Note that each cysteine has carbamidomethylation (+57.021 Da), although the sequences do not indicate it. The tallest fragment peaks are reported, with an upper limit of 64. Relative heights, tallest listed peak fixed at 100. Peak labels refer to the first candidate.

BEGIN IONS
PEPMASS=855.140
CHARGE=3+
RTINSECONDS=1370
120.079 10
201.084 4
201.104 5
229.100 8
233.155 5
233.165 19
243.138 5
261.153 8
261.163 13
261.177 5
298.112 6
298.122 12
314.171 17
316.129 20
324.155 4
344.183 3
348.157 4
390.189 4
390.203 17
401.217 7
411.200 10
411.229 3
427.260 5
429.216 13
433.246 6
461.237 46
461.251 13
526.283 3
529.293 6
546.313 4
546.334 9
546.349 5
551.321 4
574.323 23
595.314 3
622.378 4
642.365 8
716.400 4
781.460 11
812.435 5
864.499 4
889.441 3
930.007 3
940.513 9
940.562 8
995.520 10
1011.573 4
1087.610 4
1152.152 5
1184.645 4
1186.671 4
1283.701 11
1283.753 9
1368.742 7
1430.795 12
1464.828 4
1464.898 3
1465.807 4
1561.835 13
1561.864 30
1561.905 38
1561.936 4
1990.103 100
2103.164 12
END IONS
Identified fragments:
* 864.499 = y7
* 1011.573 = y8 +F
* 1464.828 = y12
* 1561.864 = y13 +P
* 1990.103 = y17
* 2103.164 = y18 +I
* 1087.610 = y19++ +A
* 261.163 = b2 +FL
* 390.203 = b3 +E
* 461.237 = b4 +A
* 574.323 = b5 +I
* 889.441 = b8 +PMS
* 233.165 = a2
* 433.246 = a4
* 201.104 = int PM-CO
* 229.100 = int PM
* 314.171 = int LEA
* 324.155 = int PPE
* 429.216 = int IPMS
* 551.321 = int PPEVK
* 120.079 = immonium F
Candidate: FLEAIPMSIPPEVKFNKPFVFL
Estimated probability: 90%
Modifications: none; Matched intensity: 52%; Taxon: Homo sapiens

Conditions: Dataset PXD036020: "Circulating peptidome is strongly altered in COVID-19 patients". The sample material stems from Homo sapiens. Untargeted peptidomics of human citrate plasma to examine how circulating peptides change with SARS-CoV-2 infection and COVID-19 severity. Plasma from severe and mildly symptomatic hospitalised COVID-19 patients was compared with SARS-CoV-2 negative controls. No protease was added before measurement. The peptides were measured on Q Exactive Plus.